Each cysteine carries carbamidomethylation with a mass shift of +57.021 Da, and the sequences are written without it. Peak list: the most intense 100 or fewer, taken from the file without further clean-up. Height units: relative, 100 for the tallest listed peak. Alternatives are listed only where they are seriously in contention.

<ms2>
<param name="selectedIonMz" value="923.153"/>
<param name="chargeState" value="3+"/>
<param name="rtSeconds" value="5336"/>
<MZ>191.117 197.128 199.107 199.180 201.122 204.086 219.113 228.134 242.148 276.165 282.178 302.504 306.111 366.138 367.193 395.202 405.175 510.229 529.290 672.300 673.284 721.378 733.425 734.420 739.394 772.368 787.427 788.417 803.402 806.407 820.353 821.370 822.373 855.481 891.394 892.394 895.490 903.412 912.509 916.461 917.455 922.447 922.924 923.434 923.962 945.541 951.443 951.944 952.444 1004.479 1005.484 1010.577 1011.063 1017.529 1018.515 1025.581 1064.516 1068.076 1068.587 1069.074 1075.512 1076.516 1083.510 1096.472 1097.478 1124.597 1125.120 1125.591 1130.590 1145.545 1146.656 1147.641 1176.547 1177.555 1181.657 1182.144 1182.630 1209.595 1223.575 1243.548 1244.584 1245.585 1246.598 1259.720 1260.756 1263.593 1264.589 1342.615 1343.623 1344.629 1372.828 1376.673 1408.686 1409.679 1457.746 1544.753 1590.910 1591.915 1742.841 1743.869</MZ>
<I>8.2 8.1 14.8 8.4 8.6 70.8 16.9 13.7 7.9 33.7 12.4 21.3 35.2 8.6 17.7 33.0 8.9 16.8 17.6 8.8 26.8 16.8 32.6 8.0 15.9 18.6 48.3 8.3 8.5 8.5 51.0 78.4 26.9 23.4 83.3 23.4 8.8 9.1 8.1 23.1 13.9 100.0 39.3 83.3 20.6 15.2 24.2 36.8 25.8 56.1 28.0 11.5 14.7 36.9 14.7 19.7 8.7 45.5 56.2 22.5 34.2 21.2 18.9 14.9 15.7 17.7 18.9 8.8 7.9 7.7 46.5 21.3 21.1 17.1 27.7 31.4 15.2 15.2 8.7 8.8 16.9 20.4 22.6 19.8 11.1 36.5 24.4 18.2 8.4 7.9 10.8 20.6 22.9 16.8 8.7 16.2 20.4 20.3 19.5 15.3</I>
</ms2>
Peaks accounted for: y7 (891.394) | y8 (1004.479) | y6 (820.353) | y11 (1263.593) | y9 (1075.512) | y3 (395.202) | y8 iso1 (1005.484) | y5 (673.284) | y11 iso1 (1264.589) | y7 iso1 (892.394) | b9 (855.481) | y11-NH3 (1246.598) | y9 iso1 (1076.516) | y10 (1176.547) | y12 (1376.673) | y11-H2O (1245.585) | b11 (1025.581) | y16 (1742.841) | PTPA internal (367.193) | b6 (529.290) | y10 iso1 (1177.555) | y4 (510.229) | y14 (1544.753) | PAL internal (282.178) | b10-NH3 (895.490) | b10 (912.509)
Peptide call: VAVSTAVNLGIPTPALSTALAFYDGYR - probable
Formula: C127H199N31O38 | Calculated mass: 2766.4592 Da | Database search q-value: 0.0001 | From protein: 6-phosphogluconate dehydrogenase, decarboxylating (100120510, A0A7M7GBH5) | Protein positions: 407-433 | Protein's organism: Nasonia vitripennis

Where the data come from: Sample organism: Nasonia vitripennis. Digested with trypsin. Instrument = Q Exactive HF.